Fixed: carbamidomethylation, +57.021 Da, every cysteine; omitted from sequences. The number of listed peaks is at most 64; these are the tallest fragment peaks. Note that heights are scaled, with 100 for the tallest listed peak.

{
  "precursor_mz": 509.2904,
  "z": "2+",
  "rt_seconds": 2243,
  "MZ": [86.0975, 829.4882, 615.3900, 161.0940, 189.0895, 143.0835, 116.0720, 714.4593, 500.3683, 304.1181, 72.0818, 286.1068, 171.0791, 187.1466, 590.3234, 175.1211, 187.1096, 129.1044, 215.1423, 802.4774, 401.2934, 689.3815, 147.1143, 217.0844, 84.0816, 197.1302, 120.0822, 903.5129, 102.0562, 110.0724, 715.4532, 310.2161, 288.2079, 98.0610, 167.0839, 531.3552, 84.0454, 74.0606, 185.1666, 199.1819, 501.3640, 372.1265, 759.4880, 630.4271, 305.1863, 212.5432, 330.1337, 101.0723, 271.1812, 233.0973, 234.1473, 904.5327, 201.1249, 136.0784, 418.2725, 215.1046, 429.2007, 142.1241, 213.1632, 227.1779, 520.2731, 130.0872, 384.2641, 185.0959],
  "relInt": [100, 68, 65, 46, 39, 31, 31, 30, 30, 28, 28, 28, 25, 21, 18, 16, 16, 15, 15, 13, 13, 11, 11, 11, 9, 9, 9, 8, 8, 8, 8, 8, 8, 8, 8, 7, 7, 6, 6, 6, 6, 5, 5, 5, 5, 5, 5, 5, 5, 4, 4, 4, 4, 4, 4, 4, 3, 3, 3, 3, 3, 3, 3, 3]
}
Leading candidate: STDVDVILR
Reliability: 99%
PTMs: none; Calculated monoisotopic mass: 1016.5502 Da; Matched intensity: 61%; Organism: Homo sapiens; Neutral mass: 1016.566 Da; Order not shown by the fragments: S1-T2, D5-V6
Assignments:
| m/z | ion |
|---|---|
| 175.12 | y1 |
| 288.21 | y2 |
| 401.29 | y3 |
| 615.39 | y5 |
| 714.46 | y6 |
| 829.49 | y7 |
| 189.09 | b2 |
| 304.12 | b3 |
| 271.18 | y2-NH3 |
| 384.26 | y3-NH3 |
| 171.08 | b2-H2O |
| 286.11 | b3-H2O |
| 161.09 | a2 |
| 185.17 | int VI-CO |
| 187.11 | int DV-CO |
| 199.18 | int IL-CO |
| 213.16 | int VI |
| 215.10 | int DV |
| 217.08 | int TD |
| 227.18 | int IL |
| 330.13 | int DVD |
| 429.20 | int DVDV |
| 72.08 | V immonium |
| 74.06 | T immonium |
| 86.10 | L/I immonium |

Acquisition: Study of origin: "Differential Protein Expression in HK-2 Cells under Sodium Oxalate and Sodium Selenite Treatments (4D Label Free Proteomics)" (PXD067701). Biological source: Homo sapiens. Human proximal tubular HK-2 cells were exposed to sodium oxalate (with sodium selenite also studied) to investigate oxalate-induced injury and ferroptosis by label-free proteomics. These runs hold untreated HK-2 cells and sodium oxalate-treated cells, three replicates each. Recorded for this sample: strain: HK-2; material: cells; treatment: sodium oxalate. Protein cleavage by trypsin. For these measurements the instrument was Q Exactive and fragmentation was done by HCD.